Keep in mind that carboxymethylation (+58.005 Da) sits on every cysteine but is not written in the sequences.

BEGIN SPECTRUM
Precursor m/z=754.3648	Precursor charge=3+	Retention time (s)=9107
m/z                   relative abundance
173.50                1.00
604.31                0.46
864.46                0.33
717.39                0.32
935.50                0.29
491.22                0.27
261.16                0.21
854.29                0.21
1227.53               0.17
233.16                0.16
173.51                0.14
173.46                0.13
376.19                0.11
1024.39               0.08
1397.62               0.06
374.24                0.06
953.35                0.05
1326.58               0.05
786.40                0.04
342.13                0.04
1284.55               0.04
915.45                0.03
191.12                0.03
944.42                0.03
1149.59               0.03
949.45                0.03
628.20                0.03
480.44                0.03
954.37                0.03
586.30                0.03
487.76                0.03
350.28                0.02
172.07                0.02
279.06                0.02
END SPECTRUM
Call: IFLPEDAYM[Dioxidation]DVAFLLDNSR
Chance of being right: 0.90
Chemical formula: C102H153N23O33S | Precursor error: +0.2 ppm | Intensity explained: 58% | Neutral mass: 2260.073 Da | Residues whose order the peaks leave open: I1-F2, P4-A7, Y8-M9, N17-R19
Fragment annotation:
- y3, 376.19
- y4, 491.22
- y5, 604.31
- y6, 717.39
- y7, 864.46
- y8, 935.50
- y10, 1149.59
- y16 2+, 944.42
- b2, 261.16
- b3, 374.24
- b7, 786.40
- b10, 1227.53
- b11, 1326.58
- b12, 1397.62
- y5-H2O, 586.30
- a2, 233.16
- internal-M[Dioxidation]D, 279.06
- internal-PED, 342.13

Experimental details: Taxon: Sus scrofa. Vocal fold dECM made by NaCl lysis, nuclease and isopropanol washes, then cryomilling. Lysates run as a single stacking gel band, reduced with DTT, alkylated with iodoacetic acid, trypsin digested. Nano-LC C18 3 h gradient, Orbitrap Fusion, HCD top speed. Sample conditions: material: small intestinal submucosa; treatment: decellularized (commercial). Proteins were proteolysed with trypsin. Measurements were performed with Orbitrap Fusion as the instrument.